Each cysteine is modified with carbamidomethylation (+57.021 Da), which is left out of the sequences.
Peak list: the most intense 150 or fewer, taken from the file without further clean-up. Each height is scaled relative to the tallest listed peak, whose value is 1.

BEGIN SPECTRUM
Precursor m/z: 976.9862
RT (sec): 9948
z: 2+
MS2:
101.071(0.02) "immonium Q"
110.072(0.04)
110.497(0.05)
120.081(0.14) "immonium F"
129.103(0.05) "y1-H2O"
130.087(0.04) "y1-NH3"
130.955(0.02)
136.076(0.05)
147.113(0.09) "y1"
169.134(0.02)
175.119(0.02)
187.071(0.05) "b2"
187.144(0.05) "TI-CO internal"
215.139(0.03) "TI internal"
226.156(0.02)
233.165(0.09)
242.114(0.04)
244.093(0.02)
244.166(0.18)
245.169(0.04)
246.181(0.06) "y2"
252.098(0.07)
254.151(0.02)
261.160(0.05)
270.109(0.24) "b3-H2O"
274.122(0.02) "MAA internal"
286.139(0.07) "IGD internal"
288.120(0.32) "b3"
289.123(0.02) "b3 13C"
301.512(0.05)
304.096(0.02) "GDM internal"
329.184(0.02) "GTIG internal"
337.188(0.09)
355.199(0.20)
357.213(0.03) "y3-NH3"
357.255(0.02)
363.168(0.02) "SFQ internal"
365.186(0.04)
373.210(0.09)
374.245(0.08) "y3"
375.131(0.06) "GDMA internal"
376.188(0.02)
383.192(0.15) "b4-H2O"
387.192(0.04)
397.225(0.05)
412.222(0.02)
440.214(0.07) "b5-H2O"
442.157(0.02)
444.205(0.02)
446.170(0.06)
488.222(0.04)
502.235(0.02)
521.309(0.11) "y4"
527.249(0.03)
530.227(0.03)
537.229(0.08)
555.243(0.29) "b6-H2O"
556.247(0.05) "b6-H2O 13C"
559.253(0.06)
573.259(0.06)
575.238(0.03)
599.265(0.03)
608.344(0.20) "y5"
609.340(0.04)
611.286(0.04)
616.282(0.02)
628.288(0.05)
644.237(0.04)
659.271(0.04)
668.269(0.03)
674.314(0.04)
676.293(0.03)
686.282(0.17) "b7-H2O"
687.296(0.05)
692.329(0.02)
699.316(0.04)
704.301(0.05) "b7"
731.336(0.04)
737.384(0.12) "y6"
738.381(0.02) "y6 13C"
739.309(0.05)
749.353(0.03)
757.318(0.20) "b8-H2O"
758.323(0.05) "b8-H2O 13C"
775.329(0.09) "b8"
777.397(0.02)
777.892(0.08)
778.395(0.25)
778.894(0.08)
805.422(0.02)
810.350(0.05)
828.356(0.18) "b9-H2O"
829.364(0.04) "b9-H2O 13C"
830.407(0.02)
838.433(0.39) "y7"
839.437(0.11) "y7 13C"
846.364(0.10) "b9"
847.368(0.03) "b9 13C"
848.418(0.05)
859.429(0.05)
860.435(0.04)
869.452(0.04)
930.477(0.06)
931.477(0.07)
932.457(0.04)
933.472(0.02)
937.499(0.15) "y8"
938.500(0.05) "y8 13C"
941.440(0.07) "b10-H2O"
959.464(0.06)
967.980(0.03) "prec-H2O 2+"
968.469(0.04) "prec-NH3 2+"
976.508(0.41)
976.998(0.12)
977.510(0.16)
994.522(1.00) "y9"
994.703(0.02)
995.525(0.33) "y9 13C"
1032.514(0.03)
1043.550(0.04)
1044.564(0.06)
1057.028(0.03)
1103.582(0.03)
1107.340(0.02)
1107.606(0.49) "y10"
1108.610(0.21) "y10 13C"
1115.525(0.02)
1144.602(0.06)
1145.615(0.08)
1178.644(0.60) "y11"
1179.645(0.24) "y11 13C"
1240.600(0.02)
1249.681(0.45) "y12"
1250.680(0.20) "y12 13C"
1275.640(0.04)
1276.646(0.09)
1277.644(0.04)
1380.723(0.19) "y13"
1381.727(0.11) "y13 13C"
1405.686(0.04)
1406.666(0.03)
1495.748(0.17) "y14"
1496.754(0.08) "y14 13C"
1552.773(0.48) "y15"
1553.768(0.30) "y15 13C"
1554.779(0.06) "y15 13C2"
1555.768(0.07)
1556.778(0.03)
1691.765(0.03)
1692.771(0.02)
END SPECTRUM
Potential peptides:
#1 EGTIGDMAALGVTESFQVK (confidence 0.99)
Modified residues: none
Chemical formula: C84H137N21O30S
Calculated monoisotopic mass: 1951.9561 Da
Precursor error: +0.9 ppm
Cleavages seen: 17 of 18
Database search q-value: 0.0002
From protein: T-complex protein 1 subunit beta (CCT2, A0A8V0YCP2)
Protein positions: 494-512
Organism: Gallus gallus
Probably mixed in: FLDGNEMTLADCNLLPK (2+, m/z 975.97): y2 244.166, b2 261.160, b3 376.188, b6 676.293, y8 930.477, y9 1043.550, y10 1144.602, y11 1275.640

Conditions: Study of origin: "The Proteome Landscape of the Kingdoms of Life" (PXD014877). Proteolytic enzyme: trypsin. These are HCD spectra acquired on Q Exactive.